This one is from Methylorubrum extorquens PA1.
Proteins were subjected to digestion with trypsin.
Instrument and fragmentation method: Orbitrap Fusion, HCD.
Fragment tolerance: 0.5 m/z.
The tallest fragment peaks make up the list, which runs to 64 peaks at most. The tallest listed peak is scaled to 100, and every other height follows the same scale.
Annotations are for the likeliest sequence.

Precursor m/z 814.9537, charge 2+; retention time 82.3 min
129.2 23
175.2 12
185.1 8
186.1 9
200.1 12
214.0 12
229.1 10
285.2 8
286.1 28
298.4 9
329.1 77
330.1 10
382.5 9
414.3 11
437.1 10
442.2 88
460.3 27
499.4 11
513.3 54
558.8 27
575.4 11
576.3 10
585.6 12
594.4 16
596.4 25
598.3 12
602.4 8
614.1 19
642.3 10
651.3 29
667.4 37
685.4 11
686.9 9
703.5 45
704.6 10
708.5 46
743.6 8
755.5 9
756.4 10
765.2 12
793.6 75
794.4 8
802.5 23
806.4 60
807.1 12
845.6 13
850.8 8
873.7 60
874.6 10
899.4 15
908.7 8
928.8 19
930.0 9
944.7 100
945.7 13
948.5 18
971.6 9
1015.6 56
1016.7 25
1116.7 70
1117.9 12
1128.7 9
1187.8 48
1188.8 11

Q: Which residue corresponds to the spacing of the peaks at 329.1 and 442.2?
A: The gap comes to 113.1. The residue that fits is leucine or isoleucine (L/I), residue mass 113.1.

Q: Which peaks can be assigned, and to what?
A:
175.2 → y1
460.3 → y4
575.4 → y5
703.5 → y6
802.5 → y7
873.7 → y8
944.7 → y9
1015.6 → y10
1116.7 → y11
558.8 → y11 2+
1187.8 → y12
594.4 → y12 2+
708.5 → y14 2+
765.2 → y15 2+
329.1 → b3
442.2 → b4
513.3 → b5
756.4 → b8
229.1 → y2-NH3
596.4 → b6-H2O
667.4 → b7-H2O
186.1 → a2
414.3 → a4
585.6 → b12 2+ or y12-H2O 2+
685.4 → b7 or y6-H2O
806.4 → p-H2O 2+
704.6 → y6 13C
874.6 → y8 13C
945.7 → y9 13C
1016.7 → y10 13C
1117.9 → y11 13C
1188.8 → y12 13C

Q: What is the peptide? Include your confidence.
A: [Carbamyl]-GIDLATAAAVKDITAR (confidence 0.90)

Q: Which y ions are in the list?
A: y1, y4, y5, y6, y7, y8, y9, y10, y11, y12, y14 and y15.

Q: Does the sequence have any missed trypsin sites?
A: missed=1; after K11.

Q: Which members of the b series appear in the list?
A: b3, b4, b5 and b8.

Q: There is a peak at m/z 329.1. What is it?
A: The signal at m/z 329.1 is annotated b3: the first 3 residues (GID), charge 1+.